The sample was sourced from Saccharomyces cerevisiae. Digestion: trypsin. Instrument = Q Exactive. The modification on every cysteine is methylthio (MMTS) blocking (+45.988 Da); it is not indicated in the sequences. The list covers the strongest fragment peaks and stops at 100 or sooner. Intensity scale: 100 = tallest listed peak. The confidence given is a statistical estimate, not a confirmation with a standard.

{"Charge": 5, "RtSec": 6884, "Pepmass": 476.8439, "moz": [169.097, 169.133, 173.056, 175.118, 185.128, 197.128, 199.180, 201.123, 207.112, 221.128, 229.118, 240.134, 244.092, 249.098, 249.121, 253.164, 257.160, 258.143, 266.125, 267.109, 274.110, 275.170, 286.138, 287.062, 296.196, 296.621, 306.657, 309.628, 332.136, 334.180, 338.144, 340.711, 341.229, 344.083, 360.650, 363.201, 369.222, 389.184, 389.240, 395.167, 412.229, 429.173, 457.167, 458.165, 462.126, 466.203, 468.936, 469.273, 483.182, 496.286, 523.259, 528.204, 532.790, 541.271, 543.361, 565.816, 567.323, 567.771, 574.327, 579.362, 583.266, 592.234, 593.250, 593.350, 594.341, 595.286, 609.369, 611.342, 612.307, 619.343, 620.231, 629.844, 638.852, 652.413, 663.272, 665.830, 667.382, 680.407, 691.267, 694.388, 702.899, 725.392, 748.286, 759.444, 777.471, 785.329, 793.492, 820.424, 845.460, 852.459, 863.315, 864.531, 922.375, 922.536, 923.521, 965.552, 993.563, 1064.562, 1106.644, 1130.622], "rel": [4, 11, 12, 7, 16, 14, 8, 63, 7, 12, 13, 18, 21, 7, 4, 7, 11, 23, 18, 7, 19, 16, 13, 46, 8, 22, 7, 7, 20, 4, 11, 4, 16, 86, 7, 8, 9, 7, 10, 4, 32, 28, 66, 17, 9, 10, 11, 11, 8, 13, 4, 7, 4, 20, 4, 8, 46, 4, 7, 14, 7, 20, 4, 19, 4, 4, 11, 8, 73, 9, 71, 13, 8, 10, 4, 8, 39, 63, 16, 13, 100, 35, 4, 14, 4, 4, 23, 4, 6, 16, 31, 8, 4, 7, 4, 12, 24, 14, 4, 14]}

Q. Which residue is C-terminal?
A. Lysine, symbol K.

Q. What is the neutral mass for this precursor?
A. The expression (m/z − 1.00728) × 5 evaluates to 2379.183 Da.

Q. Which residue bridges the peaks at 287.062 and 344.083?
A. The gap equals 57.021 and corresponds to glycine (G), which has a residue mass of 57.021.

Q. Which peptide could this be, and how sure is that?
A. CHGLYAGDIALRPEILAEHQK, probability 99%

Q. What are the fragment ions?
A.
- 173.056: internal GD
- 185.128: internal IA
- 201.123: internal DI-CO
- 229.118: internal DI
- 244.092: internal AGD
- 249.098: internal EH-H2O
- 257.160: y2-H2O
- 258.143: y2-NH3
- 266.125: internal HQ
- 267.109: internal EH
- 275.170: y2
- 286.138: internal GDI
- 287.062: b2
- 306.657: y5++
- 338.144: internal AEH
- 341.229: internal ALR
- 344.083: b3
- 363.201: y6++
- 395.167: internal EHQ
- 412.229: y3
- 429.173: a4
- 457.167: b4
- 466.203: internal AEHQ
- 468.936: y12+++
- 469.273: y12+++ M+1
- 496.286: internal LRPE
- 523.259: y4-H2O
- 532.790: y9++
- 541.271: y4
- 592.234: a5
- 595.286: y5-NH3
- 612.307: y5
- 620.231: b5
- 663.272: a6
- 667.382: y11++
- 691.267: b6
- 694.388: y12-NH3++
- 702.899: y12++
- 725.392: y6
- 748.286: b7
- 759.444: y13++
- 845.460: y15++
- 863.315: b8
- 1064.562: y9

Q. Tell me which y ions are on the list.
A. y2, y3, y4, y5, y6, y9, y11, y12, y13 and y15.

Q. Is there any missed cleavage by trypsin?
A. There are none.

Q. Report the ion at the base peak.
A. That's y12++ at m/z 702.899, in other words the last 12 residues (ALRPEILAEHQK), charge 2+.